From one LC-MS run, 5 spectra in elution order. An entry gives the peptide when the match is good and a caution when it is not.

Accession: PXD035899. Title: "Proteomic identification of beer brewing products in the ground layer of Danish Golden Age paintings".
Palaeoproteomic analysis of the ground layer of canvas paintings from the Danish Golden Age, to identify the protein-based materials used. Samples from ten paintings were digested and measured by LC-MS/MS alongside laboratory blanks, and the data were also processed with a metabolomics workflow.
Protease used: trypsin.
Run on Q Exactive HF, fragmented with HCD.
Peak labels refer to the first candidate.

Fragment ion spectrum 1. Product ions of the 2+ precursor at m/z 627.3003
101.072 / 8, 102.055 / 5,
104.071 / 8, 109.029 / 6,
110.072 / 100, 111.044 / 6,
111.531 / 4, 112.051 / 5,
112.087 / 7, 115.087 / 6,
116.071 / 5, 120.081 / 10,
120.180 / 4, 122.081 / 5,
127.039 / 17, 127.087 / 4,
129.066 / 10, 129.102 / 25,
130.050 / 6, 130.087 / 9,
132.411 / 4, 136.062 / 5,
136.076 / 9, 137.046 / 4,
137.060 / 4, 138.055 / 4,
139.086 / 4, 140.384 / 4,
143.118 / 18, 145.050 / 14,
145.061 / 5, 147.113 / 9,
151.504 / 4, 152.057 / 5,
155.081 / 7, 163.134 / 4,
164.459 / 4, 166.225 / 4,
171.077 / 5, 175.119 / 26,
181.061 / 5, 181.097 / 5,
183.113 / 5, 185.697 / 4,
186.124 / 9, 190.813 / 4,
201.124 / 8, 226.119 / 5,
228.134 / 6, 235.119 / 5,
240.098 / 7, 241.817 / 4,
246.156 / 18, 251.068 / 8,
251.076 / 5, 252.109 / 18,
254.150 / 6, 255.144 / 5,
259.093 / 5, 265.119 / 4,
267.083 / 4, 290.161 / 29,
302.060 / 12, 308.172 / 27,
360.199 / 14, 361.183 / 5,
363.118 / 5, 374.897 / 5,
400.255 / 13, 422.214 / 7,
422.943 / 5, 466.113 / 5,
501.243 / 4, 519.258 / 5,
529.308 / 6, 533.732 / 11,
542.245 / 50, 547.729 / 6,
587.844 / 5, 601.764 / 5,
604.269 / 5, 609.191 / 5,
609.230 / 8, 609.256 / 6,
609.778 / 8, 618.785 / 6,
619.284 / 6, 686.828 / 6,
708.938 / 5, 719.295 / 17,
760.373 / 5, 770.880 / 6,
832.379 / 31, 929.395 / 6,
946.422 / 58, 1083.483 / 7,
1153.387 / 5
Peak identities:
y1 175.12
y2 246.16
y3 360.20
y5 604.27
y6 719.30
y7 832.38
y8 946.42
y9 1083.48
y9^2+ 542.25
b3 308.17
b4 422.21
y8-NH3 929.40
y9-NH3^2+ 533.73
b3-H2O 290.16
a2 143.12
parent-NH3^2+ 618.79
int NL 228.13
int HN 252.11
imm E 102.06
imm H 110.07
imm R-NH3 112.09
parent-NH3^2+ isotope 619.28
Proposed sequence: GIHNLN(+0.98)EDNAR
Confidence: strong

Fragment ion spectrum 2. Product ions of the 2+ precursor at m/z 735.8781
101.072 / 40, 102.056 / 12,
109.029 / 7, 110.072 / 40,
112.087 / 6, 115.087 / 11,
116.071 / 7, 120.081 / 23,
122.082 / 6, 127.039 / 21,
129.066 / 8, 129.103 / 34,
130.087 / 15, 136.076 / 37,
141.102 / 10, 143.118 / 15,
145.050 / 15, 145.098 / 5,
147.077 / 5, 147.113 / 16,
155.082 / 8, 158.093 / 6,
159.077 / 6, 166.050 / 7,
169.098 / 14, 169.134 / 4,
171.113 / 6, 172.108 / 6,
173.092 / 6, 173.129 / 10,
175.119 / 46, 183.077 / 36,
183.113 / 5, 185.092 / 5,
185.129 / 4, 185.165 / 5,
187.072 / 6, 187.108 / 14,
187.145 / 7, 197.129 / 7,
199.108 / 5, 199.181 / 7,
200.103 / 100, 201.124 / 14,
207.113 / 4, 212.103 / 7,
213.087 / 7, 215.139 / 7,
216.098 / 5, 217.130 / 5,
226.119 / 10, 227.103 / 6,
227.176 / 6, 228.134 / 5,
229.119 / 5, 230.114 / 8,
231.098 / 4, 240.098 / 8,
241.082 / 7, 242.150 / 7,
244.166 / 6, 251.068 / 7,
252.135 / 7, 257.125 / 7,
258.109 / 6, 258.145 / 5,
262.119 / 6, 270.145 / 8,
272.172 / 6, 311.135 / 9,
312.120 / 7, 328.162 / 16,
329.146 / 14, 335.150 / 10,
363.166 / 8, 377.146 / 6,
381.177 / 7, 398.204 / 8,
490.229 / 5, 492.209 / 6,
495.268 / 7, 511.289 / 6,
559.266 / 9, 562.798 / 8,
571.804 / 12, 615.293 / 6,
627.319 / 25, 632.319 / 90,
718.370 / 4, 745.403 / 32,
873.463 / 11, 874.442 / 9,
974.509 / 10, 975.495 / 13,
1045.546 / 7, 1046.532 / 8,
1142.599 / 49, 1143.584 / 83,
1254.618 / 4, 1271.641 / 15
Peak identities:
y1 175.12
y2 335.15
y5 632.32
y6 745.40
y7 873.46
y8 974.51
y9 1045.55
y10 1142.60
y10^2+ 571.80
y11 1271.64
b2 200.10
b3 329.15
y1-NH3 158.09
y5-NH3 615.29
y10-H2O^2+ 562.80
y11-NH3 1254.62
y11-H2O^2+ 627.32
b2-NH3 183.08
b3-H2O 311.14
b3-NH3 312.12
a2 172.11
int PAT-H2O 252.14
int PAT 270.15
int PATQ 398.20
int PATQL 511.29
imm Q 101.07
imm R-NH3 112.09
Proposed sequence: AQQ(+0.98)PATQLPTVC(+57.02)R
Confidence: moderate
Other possibilities: AQQPATQ(+0.98)LPTVC(+57.02)R - very weak
Too few site-determining ions to place the modification firmly.

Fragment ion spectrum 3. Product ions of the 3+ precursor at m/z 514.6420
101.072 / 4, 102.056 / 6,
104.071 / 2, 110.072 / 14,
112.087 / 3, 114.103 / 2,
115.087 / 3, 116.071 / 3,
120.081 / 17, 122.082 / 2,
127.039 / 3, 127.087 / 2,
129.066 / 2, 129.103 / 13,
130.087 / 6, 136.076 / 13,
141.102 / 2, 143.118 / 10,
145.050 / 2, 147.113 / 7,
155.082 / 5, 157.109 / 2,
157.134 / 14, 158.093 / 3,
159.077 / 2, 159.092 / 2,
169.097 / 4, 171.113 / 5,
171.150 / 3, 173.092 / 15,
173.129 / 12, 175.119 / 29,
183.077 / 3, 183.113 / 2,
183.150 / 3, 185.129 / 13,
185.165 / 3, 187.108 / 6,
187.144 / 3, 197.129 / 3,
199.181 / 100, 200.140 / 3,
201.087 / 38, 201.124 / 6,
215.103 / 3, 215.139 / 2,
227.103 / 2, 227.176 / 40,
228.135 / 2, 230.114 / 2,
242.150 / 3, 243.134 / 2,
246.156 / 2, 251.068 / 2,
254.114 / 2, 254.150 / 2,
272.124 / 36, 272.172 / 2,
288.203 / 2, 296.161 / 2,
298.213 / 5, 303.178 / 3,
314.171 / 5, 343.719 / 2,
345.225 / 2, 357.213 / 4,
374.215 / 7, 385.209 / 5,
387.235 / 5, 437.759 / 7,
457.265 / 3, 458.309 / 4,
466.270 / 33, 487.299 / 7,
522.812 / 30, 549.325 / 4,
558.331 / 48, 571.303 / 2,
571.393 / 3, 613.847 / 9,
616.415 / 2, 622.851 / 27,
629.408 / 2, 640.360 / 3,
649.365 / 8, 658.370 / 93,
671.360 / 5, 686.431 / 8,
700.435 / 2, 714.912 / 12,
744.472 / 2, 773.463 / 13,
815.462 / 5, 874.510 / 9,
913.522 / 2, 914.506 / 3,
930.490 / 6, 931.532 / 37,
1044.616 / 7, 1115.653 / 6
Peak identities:
y1 175.12
y2 303.18
y3 374.22
y4 487.30
y5 629.41
y6 686.43
y6^2+ 343.72
y7 773.46
y7^2+ 387.24
y8 874.51
y8^2+ 437.76
y9 931.53
y9^2+ 466.27
y10 1044.62
y10^2+ 522.81
y11 1115.65
y11^2+ 558.33
y12^2+ 622.85
y13^2+ 658.37
y14^2+ 714.91
b2 227.18
b3 298.21
y1-H2O 157.11
y1-NH3 158.09
y9-H2O 913.52
y9-NH3 914.51
y9-H2O^2+ 457.27
y11-H2O^2+ 549.33
y12-H2O^2+ 613.85
y13-H2O^2+ 649.37
a2 199.18
int LG-CO 143.12
int LA-CO 157.13
int GT 159.08
int LG 171.11
int AE-CO 173.09
int AE-H2O 183.08
int LA 185.13
int GK(+14.02) 200.14
int AE 201.09
int ALG 242.15
int AEA-H2O 254.11
int AEA 272.12
int LAE-H2O 296.16
int LAE 314.17
int LAEA 385.21
imm Q 101.07
imm E 102.06
imm R-NH3 112.09
Proposed sequence: LLAEALGTSGK(+14.02)IAQR
Confidence: strong

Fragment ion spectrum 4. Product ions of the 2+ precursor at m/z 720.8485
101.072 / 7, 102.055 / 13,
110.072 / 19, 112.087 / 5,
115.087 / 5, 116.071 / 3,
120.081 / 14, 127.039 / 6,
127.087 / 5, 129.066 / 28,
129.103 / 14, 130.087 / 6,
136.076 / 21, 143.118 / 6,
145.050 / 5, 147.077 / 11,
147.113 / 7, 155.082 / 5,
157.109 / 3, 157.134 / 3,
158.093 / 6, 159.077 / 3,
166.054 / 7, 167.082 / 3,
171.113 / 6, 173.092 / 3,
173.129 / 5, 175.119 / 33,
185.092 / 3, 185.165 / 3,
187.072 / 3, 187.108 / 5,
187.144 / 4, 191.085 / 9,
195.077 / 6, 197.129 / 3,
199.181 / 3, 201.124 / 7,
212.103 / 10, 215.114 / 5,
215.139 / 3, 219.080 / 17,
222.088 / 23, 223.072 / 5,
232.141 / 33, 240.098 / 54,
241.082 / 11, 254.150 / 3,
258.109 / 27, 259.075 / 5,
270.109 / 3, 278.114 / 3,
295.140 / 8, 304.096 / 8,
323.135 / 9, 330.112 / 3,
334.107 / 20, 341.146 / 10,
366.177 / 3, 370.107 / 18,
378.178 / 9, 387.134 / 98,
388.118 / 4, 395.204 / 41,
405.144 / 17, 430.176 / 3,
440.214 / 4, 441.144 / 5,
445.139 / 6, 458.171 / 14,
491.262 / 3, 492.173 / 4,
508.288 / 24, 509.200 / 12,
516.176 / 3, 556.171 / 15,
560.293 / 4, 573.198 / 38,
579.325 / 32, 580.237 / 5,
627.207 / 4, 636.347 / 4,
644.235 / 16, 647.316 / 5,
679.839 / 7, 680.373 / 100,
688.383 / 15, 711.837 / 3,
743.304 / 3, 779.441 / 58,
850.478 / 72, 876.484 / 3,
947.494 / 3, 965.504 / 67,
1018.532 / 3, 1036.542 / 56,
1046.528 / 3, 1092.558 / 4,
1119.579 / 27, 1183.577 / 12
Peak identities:
y1 175.12
y2 232.14
y3 395.20
y4 508.29
y5 579.33
y6 680.37
y7 779.44
y8 850.48
y9 965.50
y10 1036.54
y11 1183.58
b2 258.11
b3 405.14
y1-H2O 157.11
y1-NH3 158.09
y2-NH3 215.11
y3-NH3 378.18
y4-NH3 491.26
y9-H2O 947.49
y10-H2O 1018.53
y11-CH4SO 1119.58
y12-H2O^2+ 647.32
b2-H2O 240.10
b2-NH3 241.08
b3-CH4SO 341.15
b3-H2O 387.13
b3-NH3 388.12
b4-H2O 458.17
b5-H2O 573.20
b6-H2O 644.24
b7-H2O 743.30
a1 102.06
parent-H2O^2+ 711.84
int AV-CO 143.12
int TA-H2O 155.08
int AD-CO 159.08
int AV 171.11
int TA 173.09
int VT-CO 173.13
int AD 187.07
int M(+15.99)A-CO 191.09
int VT 201.12
int M(+15.99)A 219.08
int M(+15.99)AD 334.11
imm Q 101.07
imm R-NH3 112.09
imm Y 136.08
Proposed sequence: Q(+0.98)QM(+15.99)ADAVTALYGR
Confidence: strong

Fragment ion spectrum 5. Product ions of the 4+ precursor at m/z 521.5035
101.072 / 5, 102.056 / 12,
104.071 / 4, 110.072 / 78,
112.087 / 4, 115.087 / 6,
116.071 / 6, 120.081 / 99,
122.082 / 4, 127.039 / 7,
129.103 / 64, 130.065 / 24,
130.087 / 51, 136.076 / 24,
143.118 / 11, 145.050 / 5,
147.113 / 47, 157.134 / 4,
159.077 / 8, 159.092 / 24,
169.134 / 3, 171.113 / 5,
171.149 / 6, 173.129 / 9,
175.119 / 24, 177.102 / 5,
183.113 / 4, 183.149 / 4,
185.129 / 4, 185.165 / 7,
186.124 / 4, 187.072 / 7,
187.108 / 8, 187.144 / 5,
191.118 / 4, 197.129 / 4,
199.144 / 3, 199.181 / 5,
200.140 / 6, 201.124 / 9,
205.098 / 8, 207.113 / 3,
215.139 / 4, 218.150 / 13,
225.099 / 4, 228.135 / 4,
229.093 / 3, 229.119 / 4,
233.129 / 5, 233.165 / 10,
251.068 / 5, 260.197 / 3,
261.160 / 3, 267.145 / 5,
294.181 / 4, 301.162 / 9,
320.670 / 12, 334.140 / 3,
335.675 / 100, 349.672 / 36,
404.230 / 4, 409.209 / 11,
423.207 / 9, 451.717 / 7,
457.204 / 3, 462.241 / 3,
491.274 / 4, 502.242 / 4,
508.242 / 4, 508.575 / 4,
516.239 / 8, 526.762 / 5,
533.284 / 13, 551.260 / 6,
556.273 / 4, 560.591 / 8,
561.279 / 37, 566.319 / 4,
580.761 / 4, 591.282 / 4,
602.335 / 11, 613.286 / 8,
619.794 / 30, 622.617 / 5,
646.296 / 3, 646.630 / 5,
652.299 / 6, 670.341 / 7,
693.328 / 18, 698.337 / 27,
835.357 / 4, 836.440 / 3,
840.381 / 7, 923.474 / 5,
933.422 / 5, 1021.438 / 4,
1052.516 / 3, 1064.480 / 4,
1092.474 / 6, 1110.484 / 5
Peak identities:
y1 147.11
y2 218.15
y3 404.23
y6 836.44
y7 923.47
y7^2+ 462.24
y8 1052.52
y8^2+ 526.76
y9^2+ 591.28
y10^2+ 619.79
y11^2+ 693.33
y12^3+ 508.24
b3 301.16
b5 561.28
b6 698.34
b6^2+ 349.67
b7^2+ 423.21
b8^2+ 451.72
b9^2+ 516.24
b10^2+ 580.76
b14^2+ 840.38
b14^3+ 560.59
b15^2+ 933.42
b15^3+ 622.62
b16^3+ 646.30
y1-H2O 129.10
y1-NH3 130.09
y2-H2O 200.14
y2-NH3 201.12
a5 533.28
a6 670.34
int GE-CO 159.08
int FG-CO 177.10
int GE 187.07
int FG 205.10
int FGE 334.14
imm E 102.06
imm H 110.07
imm R-NH3 112.09
imm F 120.08
imm Y 136.08
imm W 159.09
y12^3+ isotope 508.58
b16^3+ isotope 646.63
Proposed sequence: SGRPYHFGEESFREWAK
Confidence: very strong